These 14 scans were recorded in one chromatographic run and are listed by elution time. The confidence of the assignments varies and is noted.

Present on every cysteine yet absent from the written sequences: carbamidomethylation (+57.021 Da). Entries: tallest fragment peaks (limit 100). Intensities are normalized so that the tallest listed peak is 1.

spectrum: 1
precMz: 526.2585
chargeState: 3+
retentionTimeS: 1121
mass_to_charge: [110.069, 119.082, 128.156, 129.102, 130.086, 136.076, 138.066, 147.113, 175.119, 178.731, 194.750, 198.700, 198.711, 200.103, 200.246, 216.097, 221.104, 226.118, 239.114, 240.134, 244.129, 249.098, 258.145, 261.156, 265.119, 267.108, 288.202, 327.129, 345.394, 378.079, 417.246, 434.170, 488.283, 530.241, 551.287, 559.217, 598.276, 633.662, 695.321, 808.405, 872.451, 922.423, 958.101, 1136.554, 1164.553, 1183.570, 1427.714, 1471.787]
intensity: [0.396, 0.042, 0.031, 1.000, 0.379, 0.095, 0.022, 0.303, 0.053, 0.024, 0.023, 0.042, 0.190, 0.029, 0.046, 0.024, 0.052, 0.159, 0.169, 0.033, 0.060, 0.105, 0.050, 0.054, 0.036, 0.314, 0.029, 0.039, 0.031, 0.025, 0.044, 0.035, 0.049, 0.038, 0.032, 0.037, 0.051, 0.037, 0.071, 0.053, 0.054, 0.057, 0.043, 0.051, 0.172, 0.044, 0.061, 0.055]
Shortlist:
#1 HEYESKREELEK	90%
Explained peaks: 110.07 is imm. H, 129.10 is y1-H2O, 130.09 is y1-NH3, 136.08 is imm. Y, 147.11 is y1, 239.11 is a2, 249.10 is b2-H2O, 258.15 is y2-H2O, 267.11 is b2, 530.24 is b8^2+, 559.22 is b4

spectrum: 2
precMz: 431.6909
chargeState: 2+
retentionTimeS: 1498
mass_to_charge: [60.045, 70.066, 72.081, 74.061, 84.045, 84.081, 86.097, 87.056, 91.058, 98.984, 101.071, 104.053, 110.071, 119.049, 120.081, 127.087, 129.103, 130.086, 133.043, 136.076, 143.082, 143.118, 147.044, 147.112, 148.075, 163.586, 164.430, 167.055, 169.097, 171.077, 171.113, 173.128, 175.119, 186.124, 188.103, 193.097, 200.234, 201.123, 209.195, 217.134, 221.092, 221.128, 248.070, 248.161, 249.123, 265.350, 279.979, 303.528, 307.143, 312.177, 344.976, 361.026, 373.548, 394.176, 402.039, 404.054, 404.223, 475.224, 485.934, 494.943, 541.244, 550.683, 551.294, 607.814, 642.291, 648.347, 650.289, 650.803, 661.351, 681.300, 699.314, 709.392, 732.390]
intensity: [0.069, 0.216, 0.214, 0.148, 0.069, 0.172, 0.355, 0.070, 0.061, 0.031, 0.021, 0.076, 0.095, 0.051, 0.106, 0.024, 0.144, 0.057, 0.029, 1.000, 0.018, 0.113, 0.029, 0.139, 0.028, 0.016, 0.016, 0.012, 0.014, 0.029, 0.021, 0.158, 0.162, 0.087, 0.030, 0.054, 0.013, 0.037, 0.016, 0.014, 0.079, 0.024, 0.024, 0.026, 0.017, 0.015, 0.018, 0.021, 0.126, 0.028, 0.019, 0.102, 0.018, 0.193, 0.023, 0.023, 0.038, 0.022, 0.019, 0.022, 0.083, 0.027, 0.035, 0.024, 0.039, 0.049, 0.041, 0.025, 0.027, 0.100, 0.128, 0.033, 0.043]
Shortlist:
#1 YGTFSCK	99%
Explained peaks: 60.05 is imm. S, 74.06 is imm. T, 84.08 is imm. K-NH3, 120.08 is imm. F, 129.10 is y1-H2O, 130.09 is y1-NH3, 133.04 is imm. C(cam), 136.08 is imm. Y, 147.11 is y1, 193.10 is a2, 221.09 is b2, 307.14 is y2, 394.18 is y3, 541.24 is y4, 642.29 is y5, 681.30 is y6-H2O, 699.31 is y6

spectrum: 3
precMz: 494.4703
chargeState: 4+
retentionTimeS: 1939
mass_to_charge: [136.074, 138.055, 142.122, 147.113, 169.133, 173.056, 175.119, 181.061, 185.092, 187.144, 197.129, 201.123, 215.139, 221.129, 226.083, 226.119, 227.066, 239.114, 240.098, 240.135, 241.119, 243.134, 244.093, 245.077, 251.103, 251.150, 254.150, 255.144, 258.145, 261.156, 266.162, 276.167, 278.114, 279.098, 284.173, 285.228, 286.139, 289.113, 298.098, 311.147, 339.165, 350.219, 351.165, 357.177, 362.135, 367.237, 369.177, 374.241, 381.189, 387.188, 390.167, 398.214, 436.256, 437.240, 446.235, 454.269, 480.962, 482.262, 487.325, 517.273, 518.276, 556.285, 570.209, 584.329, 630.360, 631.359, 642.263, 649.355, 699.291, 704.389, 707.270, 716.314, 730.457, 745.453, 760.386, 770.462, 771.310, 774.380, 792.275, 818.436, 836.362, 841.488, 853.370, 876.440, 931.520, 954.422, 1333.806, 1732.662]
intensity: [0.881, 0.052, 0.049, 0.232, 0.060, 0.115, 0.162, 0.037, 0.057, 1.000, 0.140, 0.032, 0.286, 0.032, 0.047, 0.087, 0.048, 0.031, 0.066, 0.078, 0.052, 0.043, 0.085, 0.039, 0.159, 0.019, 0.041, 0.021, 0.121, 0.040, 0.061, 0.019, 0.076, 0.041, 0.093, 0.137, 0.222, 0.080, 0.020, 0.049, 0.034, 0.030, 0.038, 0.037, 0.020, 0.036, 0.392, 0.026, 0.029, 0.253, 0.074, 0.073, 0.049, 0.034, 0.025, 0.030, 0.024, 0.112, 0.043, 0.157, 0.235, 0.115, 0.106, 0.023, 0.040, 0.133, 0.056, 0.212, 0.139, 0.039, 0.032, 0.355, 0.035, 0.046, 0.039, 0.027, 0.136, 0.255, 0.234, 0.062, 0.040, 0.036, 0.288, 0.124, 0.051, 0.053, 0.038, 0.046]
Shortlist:
#1 DGLTLEDYNTHCSANHK	99%
Explained peaks: 136.07 is imm. Y, 147.11 is y1, 173.06 is b2, 258.15 is a3, 266.16 is y2-H2O, 284.17 is y2, 286.14 is b3, 369.18 is b4-H2O, 381.19 is y3-NH3, 387.19 is b4, 398.21 is y3, 482.26 is b5-H2O, 556.29 is y5, 699.29 is y6-NH3, 716.31 is y6, 853.37 is y7, 954.42 is y8
Probable second peptide in the scan: ENLLASSPR/2 at m/z 493.77, with 175.12 is y1, 244.09 is b2, 357.18 is b3, 446.24 is y4, 517.27 is y5, 630.36 is y6

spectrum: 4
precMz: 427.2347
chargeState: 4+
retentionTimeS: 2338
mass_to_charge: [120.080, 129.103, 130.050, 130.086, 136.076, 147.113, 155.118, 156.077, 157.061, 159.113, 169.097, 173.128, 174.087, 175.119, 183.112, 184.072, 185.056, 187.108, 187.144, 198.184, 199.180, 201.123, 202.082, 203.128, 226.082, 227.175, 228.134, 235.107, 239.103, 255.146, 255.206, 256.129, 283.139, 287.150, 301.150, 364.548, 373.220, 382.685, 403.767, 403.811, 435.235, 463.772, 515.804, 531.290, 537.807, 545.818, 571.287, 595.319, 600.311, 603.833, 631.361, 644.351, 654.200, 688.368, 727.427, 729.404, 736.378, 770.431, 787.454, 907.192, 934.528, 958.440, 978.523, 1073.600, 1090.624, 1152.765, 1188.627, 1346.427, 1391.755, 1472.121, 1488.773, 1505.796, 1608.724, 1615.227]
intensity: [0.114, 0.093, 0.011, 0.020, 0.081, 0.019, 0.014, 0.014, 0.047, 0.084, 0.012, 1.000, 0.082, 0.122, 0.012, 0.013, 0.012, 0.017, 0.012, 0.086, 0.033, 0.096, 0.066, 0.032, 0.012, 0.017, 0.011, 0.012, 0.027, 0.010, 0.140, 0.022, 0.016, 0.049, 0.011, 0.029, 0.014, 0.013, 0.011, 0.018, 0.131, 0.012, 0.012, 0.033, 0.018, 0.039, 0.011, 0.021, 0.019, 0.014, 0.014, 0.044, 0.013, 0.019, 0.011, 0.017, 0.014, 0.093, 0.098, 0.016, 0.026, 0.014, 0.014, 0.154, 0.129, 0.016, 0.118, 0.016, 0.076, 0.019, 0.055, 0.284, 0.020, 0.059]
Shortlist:
#1 SINSVDFRPVRPYR	90%
Explained peaks: 120.08 is imm. F, 136.08 is imm. Y, 159.11 is SV-CO internal, 169.10 is SV-H2O internal, 173.13 is a2, 174.09 is NS-CO internal, 175.12 is y1, 183.11 is b2-H2O, 184.07 is NS-H2O internal, 187.11 is SV internal, 201.12 is b2, 202.08 is NS internal, 228.13 is IN internal, 283.14 is NSV-H2O internal, 301.15 is NSV internal, 435.24 is y3, 463.77 is y7-NH3^2+, 545.82 is y8^2+, 644.35 is y10-NH3^2+, 770.43 is y6-NH3, 787.45 is y6, 1073.60 is y8-NH3, 1090.62 is y8, 1188.63 is y9-NH3, 1391.76 is y11, 1488.77 is y12-NH3, 1505.80 is y12

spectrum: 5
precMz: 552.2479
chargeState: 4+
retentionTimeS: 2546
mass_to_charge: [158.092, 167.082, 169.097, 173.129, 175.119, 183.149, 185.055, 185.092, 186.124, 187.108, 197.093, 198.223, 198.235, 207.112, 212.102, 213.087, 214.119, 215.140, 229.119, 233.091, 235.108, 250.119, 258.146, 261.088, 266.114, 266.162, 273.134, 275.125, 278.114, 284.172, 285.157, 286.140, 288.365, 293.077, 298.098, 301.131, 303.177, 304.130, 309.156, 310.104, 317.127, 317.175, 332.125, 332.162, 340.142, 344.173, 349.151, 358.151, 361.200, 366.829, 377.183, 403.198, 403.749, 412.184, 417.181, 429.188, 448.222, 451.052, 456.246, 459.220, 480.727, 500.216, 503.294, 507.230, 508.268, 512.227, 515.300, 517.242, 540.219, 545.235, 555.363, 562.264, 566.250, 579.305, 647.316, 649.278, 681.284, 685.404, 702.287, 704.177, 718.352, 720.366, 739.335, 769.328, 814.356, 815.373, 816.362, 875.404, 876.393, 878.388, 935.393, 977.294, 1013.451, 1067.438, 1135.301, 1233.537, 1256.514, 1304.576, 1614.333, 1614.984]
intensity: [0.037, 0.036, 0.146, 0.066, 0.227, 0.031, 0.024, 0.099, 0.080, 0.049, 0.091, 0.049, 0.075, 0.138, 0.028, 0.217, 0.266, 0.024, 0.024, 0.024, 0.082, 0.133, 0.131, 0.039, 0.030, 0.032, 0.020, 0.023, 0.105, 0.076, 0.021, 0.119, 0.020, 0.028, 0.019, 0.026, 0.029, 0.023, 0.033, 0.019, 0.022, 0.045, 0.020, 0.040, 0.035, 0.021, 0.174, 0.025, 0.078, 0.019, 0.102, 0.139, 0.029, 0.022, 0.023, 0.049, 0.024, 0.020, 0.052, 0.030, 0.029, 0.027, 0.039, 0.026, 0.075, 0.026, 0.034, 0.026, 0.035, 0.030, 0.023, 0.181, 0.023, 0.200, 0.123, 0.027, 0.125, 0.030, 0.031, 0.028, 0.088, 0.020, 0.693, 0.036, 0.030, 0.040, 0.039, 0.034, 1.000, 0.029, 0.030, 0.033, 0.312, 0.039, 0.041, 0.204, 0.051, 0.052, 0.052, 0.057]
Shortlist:
#1 VNYANPDQAGYHHCAFWR	99%
Explained peaks: 158.09 is y1-NH3, 175.12 is y1, 185.09 is PD-CO internal, 186.12 is a2, 197.09 is b2-NH3, 207.11 is YA-CO internal, 212.10 is NP internal, 213.09 is PD internal, 214.12 is b2, 235.11 is YA internal, 250.12 is NY-CO internal, 273.13 is YH-CO internal, 275.13 is HH internal, 278.11 is NY internal, 298.10 is HC internal, 301.13 is YH internal, 344.17 is y2-NH3, 349.15 is NYA internal, 358.15 is GYH internal, 361.20 is y2, 377.18 is b3, 412.18 is PDQA internal, 429.19 is AGYH internal, 448.22 is b4, 507.23 is y7^2+, 508.27 is y3, 545.24 is b5-NH3, 562.26 is b5, 579.31 is y4, 739.34 is y5, 814.36 is y13-NH3^2+, 876.39 is y6, 1013.45 is y7, 1233.54 is y9, 1304.58 is y10

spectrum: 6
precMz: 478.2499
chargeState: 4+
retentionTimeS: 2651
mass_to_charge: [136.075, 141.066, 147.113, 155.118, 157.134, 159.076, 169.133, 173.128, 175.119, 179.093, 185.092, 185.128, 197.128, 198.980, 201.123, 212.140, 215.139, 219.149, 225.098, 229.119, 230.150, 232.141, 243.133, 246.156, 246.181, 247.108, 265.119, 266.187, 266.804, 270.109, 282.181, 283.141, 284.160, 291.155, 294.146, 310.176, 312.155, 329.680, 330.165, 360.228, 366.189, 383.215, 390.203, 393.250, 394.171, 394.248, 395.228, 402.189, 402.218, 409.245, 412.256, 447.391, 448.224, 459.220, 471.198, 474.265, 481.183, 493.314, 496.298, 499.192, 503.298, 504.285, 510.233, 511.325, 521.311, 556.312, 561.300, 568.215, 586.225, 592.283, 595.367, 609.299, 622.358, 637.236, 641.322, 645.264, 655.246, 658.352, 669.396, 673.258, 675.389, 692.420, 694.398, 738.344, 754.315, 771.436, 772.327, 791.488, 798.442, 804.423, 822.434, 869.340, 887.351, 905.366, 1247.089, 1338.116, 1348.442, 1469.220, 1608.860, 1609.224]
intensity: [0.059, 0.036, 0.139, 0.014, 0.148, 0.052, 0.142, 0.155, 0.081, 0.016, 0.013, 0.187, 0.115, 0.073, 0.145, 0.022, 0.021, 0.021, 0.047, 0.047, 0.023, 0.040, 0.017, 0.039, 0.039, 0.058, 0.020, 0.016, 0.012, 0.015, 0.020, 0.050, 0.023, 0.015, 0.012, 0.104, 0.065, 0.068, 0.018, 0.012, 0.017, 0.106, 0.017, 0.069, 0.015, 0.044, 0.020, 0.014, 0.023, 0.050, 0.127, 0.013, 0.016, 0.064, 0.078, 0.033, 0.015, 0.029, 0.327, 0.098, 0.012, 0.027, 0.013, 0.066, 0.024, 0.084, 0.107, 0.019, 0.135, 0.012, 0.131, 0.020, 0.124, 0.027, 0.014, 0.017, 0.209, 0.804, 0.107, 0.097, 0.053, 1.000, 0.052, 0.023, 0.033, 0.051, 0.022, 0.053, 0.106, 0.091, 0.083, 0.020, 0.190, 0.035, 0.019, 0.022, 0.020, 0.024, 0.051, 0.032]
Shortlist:
#1 EYSHSSVDLTVPVLHAR	99%
Explained peaks: 136.08 is imm. Y, 175.12 is y1, 246.16 is y2, 265.12 is a2, 312.16 is DLT-H2O internal, 330.17 is DLT internal, 366.19 is y3-NH3, 383.22 is y3, 496.30 is y4, 499.19 is b4-H2O, 586.23 is b5-H2O, 595.37 is y5, 673.26 is b6-H2O, 675.39 is y6-NH3, 692.42 is y6, 772.33 is b7-H2O, 791.49 is y7, 887.35 is b8-H2O, 905.37 is b8

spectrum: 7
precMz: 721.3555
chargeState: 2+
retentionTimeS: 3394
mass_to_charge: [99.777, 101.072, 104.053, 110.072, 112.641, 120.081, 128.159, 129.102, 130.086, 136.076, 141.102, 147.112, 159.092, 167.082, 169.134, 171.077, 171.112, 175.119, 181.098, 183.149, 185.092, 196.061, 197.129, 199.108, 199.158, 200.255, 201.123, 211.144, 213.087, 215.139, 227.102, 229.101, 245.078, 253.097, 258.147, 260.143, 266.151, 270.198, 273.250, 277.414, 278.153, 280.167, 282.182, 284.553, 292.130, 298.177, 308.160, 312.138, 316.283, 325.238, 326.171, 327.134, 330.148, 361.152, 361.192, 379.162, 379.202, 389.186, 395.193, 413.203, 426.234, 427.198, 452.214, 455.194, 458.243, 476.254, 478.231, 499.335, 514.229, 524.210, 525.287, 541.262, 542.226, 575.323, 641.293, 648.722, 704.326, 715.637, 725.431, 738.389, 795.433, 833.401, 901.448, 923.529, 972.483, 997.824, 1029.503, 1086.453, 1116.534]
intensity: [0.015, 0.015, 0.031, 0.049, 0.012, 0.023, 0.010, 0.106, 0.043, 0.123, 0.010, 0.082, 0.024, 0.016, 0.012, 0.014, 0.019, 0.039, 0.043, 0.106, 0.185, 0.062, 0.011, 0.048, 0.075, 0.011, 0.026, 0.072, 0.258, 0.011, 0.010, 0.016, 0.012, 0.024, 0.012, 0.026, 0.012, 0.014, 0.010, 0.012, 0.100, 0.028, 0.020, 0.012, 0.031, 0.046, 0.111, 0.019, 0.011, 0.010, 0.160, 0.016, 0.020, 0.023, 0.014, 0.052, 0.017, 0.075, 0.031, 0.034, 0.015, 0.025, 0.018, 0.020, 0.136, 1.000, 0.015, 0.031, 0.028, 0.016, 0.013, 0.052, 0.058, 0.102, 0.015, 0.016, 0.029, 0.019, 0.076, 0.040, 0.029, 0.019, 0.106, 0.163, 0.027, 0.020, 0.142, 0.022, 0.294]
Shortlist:
#1 DPLSGAYYVPTMK	99%
Explained peaks: 104.05 is imm. M, 129.10 is y1-H2O, 130.09 is y1-NH3, 136.08 is imm. Y, 147.11 is y1, 169.13 is VP-CO internal, 171.11 is PT-CO internal, 181.10 is PT-H2O internal, 183.15 is PL-CO internal, 185.09 is a2, 197.13 is VP internal, 199.11 is PT internal, 201.12 is LS internal, 211.14 is PL internal, 213.09 is b2, 258.15 is LSG internal, 260.14 is y2-H2O, 278.15 is y2, 292.13 is GAY internal, 298.18 is a3, 308.16 is b3-H2O, 312.14 is PTM-H2O internal, 326.17 is b3, 327.13 is YY internal, 330.15 is PTM internal, 361.19 is y3-H2O, 379.16 is SGAY internal, 379.20 is y3, 395.19 is b4-H2O, 413.20 is b4, 426.23 is PLSGA internal, 452.21 is b5-H2O, 455.19 is GAYY internal, 458.24 is y4-H2O, 476.25 is y4, 478.23 is y8-NH3^2+, 541.26 is b6, 575.32 is y5, 704.33 is b7, 738.39 is y6, 901.45 is y7, 972.48 is y8, 1029.50 is y9, 1116.53 is y10
Probable second peptide in the scan: APLITETASLELPTPEPVRK/3 at m/z 721.41, with 282.18 is b3, 499.34 is y4, 725.43 is y6, 923.53 is y8

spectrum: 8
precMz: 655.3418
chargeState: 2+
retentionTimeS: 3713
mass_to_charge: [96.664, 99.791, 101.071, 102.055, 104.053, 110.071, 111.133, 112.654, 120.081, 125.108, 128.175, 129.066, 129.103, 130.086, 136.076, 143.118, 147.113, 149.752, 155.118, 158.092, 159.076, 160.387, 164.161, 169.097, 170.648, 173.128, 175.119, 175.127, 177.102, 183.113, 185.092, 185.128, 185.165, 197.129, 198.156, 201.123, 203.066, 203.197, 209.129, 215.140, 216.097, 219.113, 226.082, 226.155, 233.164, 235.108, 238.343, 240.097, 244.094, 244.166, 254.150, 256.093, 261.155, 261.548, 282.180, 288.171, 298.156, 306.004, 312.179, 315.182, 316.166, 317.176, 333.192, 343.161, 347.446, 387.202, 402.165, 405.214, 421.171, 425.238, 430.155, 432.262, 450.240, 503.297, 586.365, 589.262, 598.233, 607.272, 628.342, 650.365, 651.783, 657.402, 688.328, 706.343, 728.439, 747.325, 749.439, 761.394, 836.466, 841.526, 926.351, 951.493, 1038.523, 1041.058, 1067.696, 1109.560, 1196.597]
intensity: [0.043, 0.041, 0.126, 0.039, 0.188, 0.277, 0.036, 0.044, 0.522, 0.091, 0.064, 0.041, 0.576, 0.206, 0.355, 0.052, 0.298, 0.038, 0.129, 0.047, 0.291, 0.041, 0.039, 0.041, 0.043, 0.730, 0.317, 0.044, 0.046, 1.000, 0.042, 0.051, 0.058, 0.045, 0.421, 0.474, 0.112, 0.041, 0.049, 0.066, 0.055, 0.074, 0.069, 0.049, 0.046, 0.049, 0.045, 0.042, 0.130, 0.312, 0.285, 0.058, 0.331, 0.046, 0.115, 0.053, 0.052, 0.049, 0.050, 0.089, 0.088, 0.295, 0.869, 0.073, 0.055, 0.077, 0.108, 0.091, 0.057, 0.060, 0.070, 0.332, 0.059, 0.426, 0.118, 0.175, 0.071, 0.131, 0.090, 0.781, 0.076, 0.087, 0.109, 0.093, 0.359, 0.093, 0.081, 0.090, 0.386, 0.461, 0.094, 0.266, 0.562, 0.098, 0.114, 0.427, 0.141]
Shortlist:
#1 LSASDSVFAVWK	99%
Explained peaks: 120.08 is imm. F, 129.10 is y1-H2O, 130.09 is y1-NH3, 147.11 is y1, 159.08 is SA internal, 173.13 is a2, 183.11 is b2-H2O, 201.12 is b2, 203.07 is SD internal, 219.11 is FA internal, 244.17 is a3, 254.15 is b3-H2O, 315.18 is y2-H2O, 316.17 is y2-NH3, 333.19 is y2, 405.21 is SVFA internal, 432.26 is y3, 503.30 is y4, 650.37 is y5, 749.44 is y6, 836.47 is y7, 951.49 is y8, 1038.52 is y9, 1109.56 is y10, 1196.60 is y11

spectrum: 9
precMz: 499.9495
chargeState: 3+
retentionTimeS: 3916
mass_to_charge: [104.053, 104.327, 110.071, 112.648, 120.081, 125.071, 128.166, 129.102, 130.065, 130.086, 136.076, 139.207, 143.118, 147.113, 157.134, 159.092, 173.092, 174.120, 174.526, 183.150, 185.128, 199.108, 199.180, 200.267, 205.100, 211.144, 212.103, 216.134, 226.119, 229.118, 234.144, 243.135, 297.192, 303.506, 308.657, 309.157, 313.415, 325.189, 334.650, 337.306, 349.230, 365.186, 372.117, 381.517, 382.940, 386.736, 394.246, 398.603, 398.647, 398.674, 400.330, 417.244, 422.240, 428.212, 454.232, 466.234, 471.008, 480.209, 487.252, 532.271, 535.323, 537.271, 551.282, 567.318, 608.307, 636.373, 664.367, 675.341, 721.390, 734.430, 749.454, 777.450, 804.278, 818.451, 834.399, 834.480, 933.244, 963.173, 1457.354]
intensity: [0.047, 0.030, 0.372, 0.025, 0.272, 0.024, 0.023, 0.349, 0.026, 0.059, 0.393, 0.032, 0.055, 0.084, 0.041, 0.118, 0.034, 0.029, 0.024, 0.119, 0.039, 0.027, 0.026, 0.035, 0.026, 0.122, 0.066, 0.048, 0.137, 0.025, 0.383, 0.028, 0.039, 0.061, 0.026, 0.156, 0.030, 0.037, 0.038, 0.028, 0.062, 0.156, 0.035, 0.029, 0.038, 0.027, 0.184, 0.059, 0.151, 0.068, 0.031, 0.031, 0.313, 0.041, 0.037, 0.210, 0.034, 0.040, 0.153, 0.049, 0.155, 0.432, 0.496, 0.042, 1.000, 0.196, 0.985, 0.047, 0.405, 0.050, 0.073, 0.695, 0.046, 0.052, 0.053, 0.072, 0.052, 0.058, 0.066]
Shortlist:
#1 LPPNIEIIAATMSK	99%
Explained peaks: 104.05 is imm. M, 129.10 is y1-H2O, 130.09 is y1-NH3, 147.11 is y1, 157.13 is IA-CO internal, 173.09 is AT internal, 183.15 is a2, 185.13 is IA internal, 211.14 is b2, 212.10 is PN internal, 216.13 is y2-H2O, 234.14 is y2, 243.14 is IE internal, 309.16 is PPN internal, 325.19 is PNI internal, 365.19 is y3, 394.25 is a4, 422.24 is b4, 454.23 is PNIE internal, 466.23 is y4, 535.32 is b5, 537.27 is y5, 551.28 is PPNIE internal, 567.32 is PNIEI internal, 608.31 is y6, 636.37 is a6, 664.37 is b6, 721.39 is y7, 749.45 is a7, 777.45 is b7, 834.48 is y8

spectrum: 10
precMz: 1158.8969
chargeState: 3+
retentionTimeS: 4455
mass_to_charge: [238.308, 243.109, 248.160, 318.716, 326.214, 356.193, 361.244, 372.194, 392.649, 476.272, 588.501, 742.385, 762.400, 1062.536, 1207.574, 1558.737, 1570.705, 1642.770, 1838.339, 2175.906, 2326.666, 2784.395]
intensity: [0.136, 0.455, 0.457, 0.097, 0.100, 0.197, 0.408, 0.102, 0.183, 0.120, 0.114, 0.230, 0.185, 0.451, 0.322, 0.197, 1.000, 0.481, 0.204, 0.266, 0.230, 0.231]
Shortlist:
#1 SRQQLESELEEVVDRLEEQDGATAAQSDLTK	90%
Explained peaks: 248.16 is y2, 361.24 is y3, 372.19 is b3, 476.27 is y4, 742.39 is b6, 762.40 is y7, 1062.54 is y11, 1642.77 is b14

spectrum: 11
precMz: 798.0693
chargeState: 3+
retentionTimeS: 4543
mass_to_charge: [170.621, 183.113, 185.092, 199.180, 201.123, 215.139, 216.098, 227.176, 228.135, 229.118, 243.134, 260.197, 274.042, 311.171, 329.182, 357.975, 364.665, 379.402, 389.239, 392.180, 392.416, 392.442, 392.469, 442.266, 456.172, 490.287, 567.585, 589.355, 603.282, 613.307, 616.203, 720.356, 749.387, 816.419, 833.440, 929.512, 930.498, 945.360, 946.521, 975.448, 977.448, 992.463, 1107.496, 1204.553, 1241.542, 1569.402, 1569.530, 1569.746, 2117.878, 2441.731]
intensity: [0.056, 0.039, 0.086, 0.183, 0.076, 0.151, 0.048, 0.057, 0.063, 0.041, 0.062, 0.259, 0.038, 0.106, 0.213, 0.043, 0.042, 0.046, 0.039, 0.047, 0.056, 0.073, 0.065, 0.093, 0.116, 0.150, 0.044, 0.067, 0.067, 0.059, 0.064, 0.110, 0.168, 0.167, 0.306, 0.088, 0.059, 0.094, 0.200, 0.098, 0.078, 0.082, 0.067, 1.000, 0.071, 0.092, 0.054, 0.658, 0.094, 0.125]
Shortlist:
#1 LTNIYDILLEPDQDCVTEIK	99%
Explained peaks: 183.11 is VT-H2O internal, 199.18 is IL-CO internal, 201.12 is VT internal, 215.14 is b2, 216.10 is TN internal, 227.18 is IL internal, 228.14 is NI internal, 229.12 is DI internal, 243.13 is LE internal, 260.20 is y2, 311.17 is b3-H2O, 329.18 is b3, 389.24 is y3, 392.18 is IYD internal, 442.27 is b4, 456.17 is PDQD internal, 490.29 is y4, 589.36 is y5, 616.20 is PDQDC internal, 720.36 is b6, 749.39 is y6, 816.42 is b7-NH3, 833.44 is b7, 946.52 is b8, 975.45 is y8-NH3, 992.46 is y8, 1107.50 is y9, 1204.55 is y10

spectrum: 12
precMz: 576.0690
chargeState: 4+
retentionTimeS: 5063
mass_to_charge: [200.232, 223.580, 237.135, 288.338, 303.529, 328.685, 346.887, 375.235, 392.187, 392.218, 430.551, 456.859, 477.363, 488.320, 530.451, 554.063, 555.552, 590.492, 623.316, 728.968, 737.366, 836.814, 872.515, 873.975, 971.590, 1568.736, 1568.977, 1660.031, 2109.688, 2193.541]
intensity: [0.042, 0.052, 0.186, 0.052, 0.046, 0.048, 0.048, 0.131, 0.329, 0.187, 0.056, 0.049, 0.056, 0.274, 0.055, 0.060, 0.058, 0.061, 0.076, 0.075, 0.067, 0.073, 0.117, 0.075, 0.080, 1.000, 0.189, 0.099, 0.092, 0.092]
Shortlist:
#1 VHSDLANLLTEHVVDAVLSIR	90%
Explained peaks: 237.14 is b2, 375.24 is y3, 488.32 is y4, 623.32 is b6, 737.37 is b7, 872.52 is y8, 971.59 is y9

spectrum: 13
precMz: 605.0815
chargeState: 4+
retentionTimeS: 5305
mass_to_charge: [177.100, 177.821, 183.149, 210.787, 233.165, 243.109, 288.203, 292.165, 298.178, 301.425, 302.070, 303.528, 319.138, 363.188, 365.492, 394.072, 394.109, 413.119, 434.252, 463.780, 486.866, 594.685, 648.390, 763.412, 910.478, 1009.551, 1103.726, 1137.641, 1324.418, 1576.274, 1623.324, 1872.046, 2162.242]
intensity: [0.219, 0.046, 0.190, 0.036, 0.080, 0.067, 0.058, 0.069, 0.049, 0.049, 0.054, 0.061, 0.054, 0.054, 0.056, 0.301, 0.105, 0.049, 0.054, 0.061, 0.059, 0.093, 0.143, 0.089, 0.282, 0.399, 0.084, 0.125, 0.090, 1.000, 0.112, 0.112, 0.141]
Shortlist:
#1 GFNQFILSPIYKVFDTIMRK	90%
Explained peaks: 177.10 is a2, 319.14 is b3, 434.25 is y3, 648.39 is y5, 763.41 is y6, 910.48 is y7, 1009.55 is y8, 1137.64 is y9

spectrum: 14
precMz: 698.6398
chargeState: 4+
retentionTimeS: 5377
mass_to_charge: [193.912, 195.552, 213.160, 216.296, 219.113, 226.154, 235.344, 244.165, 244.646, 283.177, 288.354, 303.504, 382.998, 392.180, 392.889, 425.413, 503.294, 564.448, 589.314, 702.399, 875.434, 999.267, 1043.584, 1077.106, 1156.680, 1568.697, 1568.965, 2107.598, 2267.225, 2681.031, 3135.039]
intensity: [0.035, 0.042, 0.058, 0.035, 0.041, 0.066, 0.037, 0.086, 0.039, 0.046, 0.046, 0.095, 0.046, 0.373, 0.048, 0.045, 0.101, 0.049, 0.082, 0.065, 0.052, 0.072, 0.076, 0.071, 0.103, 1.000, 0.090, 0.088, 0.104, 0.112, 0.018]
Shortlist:
#1 LVTSRGPGTAFAFAMKLVELLCGKPK	60%
Explained peaks: 213.16 is b2, 226.15 is y2-H2O, 244.17 is y2, 589.31 is y5, 702.40 is y6, 1156.68 is y10

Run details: The sample analysed here came from Schistosoma mansoni. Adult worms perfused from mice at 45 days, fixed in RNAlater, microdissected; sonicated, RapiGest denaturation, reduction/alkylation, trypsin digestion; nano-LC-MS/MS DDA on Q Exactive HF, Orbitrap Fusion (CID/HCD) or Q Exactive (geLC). Sample conditions: material: esophageal fragment; time: adult, 45 days after mouse infection. The protease here was trypsin.